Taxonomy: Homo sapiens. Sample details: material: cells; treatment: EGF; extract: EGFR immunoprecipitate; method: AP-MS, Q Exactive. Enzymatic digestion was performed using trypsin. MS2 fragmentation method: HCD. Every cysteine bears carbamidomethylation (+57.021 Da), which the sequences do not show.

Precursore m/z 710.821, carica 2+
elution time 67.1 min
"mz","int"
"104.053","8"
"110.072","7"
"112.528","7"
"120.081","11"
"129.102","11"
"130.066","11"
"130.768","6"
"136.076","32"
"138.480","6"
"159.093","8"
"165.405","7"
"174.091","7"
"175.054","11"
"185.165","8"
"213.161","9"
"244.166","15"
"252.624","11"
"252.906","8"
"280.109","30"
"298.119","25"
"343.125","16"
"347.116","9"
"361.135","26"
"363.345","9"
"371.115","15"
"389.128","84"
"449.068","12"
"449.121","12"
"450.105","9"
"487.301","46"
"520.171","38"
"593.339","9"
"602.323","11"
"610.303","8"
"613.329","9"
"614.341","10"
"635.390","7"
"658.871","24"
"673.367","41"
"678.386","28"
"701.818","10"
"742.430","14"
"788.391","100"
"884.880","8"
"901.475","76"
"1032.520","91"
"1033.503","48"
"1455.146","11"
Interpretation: (ac)-CWMIDADSRPK (0.99)
Calculated monoisotopic mass: 1419.6275 Da
Share of listed intensity explained: 58%
Measured neutral mass: 1419.627 Da
What each peak is: 244.166 [y2], 487.301 [y4], 602.323 [y5], 673.367 [y6], 788.391 [y7], 901.475 [y8], 1032.520 [y9], 389.128 [b2], 520.171 [b3], 129.102 [y1-H2O], 371.115 [b2-H2O], 175.054 [a1], 361.135 [a2], 701.818 [parent-H2O^2+], 104.053 [immonium M], 159.093 [immonium W]